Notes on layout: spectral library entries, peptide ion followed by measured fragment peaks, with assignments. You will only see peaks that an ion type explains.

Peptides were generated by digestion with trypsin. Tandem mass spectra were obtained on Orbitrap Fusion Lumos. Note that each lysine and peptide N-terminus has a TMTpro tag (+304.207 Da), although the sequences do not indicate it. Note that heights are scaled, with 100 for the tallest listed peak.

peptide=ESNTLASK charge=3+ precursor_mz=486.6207
226.163 <2> y1++
269.681 <2> y2++
305.214 <13> cleaved tag
406.263 <5> a1+
434.257 <51> b1+
451.320 <73> y1+
503.278 <14> b2-H2O+
521.289 <27> b2+
538.352 <92> y2+
591.378 <11> y3-H2O+
607.337 <7> a3+
609.389 <100> y3+
635.332 <92> b3+
708.385 <23> a4+
718.369 <49> b4-H2O+
722.475 <7> y4+
736.380 <97> b4+
849.464 <4> b5+
Match probability: 0.99

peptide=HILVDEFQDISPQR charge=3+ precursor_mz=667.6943
175.118 <22> y1+
215.102 <4> int(VD)
221.640 <9> b1++
226.118 <4> int(PQ)
244.092 <4> int(QD)
245.076 <5> int(DE)
278.182 <28> b2++
305.213 <7> cleaved tag
328.185 <4> int(LVD)
334.724 <28> b3++
383.202 <11> y3-NH3+
384.258 <8> b4++
391.160 <4> int(FQD)
400.229 <14> y3+
441.771 <36> b5++
442.273 <100> b1+
487.261 <23> y4+
506.291 <13> b6++
527.362 <5> a2+
555.357 <43> b2+
600.343 <30> y5+
715.371 <28> y6+
767.507 <6> b4+
826.402 <8> y7-NH3+
843.428 <21> y7+
882.534 <6> b5+
990.499 <12> y8+
1011.582 <5> b6+
1101.530 <2> y9-H2O+
1102.525 <3> y9-H2O+ iso1
1119.540 <5> y9+
1120.542 <6> y9+ iso1
1158.645 <2> b7+
1217.543 <3> y10-NH3+
1234.570 <15> y10+
1315.619 <1> y11-H2O+
1333.631 <6> y11+
Match probability: 0.99

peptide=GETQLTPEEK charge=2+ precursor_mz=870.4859
305.214 <7> cleaved tag
334.241 <1> a1+
356.145 <1> int(PEE)
362.236 <5> b1+
451.320 <18> y1+
463.284 <4> a2+
491.279 <17> b2+
562.352 <2> y2-H2O+
564.331 <1> a3+
580.362 <13> y2+
592.326 <13> b3+
691.393 <1> y3-H2O+
692.391 <6> a4+
702.377 <3> b4-H2O+
709.404 <3> y3+
720.385 <32> b4+
788.447 <4> y4-H2O+
805.470 <8> a5+
806.458 <100> y4+
833.468 <39> b5+
861.482 <12> precursor-H2O++
906.521 <6> a6+
907.505 <29> y5+
916.505 <12> b6-H2O+
934.516 <57> b6+
1020.591 <11> y6+
1131.618 <2> y7-NH3+
1148.647 <4> y7+
1160.613 <7> b8+
1249.699 <6> y8+
1261.656 <1> a9+
1289.653 <7> b9+
1378.742 <1> y9+
Match probability: 0.99